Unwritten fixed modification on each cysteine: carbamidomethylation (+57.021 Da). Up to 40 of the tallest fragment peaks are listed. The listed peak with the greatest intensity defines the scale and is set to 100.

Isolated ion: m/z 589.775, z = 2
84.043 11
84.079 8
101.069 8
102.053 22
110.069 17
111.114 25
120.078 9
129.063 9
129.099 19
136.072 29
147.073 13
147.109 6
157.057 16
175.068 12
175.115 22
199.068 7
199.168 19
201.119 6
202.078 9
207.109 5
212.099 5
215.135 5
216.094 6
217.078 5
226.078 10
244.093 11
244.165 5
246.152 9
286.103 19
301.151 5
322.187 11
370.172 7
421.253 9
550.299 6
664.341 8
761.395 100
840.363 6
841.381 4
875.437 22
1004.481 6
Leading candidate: SSENPNEVFR
Match probability: 0.99
Lower-ranked matches: none in contention
Formula: C49H75N15O19; Theoretical neutral mass: 1177.5364 Da; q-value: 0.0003; Protein match: Ubiquitin carboxyl-terminal hydrolase 5 (Usp5, P56399); Location: 453-462; Neutral mass: 1177.535 Da; Order taken from the database: F9-R10
Assignments: 322.187 -> y2 | 421.253 -> y3 | 550.299 -> y4 | 664.341 -> y5 | 761.395 -> y6 | 875.437 -> y7 | 1004.481 -> y8 | 286.103 -> b3-H2O

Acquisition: Sampled organism(s): Mus musculus. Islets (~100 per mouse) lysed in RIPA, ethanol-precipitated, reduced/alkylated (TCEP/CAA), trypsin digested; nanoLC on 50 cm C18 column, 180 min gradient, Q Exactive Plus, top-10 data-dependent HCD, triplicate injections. Sample conditions: strain: NOD; material: pancreatic islets. Peptides were produced with trypsin as the protease. Where isotope peaks gave a fragment's charge, it was converted to its singly charged m/z.